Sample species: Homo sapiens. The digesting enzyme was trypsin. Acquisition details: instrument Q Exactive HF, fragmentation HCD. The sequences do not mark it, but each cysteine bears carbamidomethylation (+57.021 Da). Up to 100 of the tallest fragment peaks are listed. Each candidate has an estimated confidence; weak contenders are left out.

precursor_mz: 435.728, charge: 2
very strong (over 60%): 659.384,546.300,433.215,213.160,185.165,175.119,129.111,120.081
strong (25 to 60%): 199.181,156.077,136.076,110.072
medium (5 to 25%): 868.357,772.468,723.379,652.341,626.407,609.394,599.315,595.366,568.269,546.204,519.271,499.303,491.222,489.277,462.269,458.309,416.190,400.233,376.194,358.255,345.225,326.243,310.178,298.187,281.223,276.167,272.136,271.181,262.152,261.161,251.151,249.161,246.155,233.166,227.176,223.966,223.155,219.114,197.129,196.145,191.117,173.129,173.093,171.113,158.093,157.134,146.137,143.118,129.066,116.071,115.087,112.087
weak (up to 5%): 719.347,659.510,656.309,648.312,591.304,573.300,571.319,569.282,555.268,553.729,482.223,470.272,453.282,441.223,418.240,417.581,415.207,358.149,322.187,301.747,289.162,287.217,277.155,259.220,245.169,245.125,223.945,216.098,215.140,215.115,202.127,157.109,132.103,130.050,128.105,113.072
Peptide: FAYLSGGR, very high
PTMs: none; Theoretical neutral mass: 869.4396 Da; Share of listed intensity explained: 23%; Backbone bonds with an ion: 6 of 7; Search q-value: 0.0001; From protein: Guanine nucleotide exchange factor DBS (MCF2L, O15068); Taxon: Homo sapiens
What each peak is: 112.09 = imm. R-NH3; 120.08 = imm. F; 136.08 = imm. Y; 157.11 = y1-H2O; 158.09 = y1-NH3; 175.12 = y1; 191.12 = a2; 215.12 = y2-NH3; 219.11 = b2; 272.14 = y3-NH3; 289.16 = y3; 376.19 = y4; 489.28 = y5; 652.34 = y6; 723.38 = y7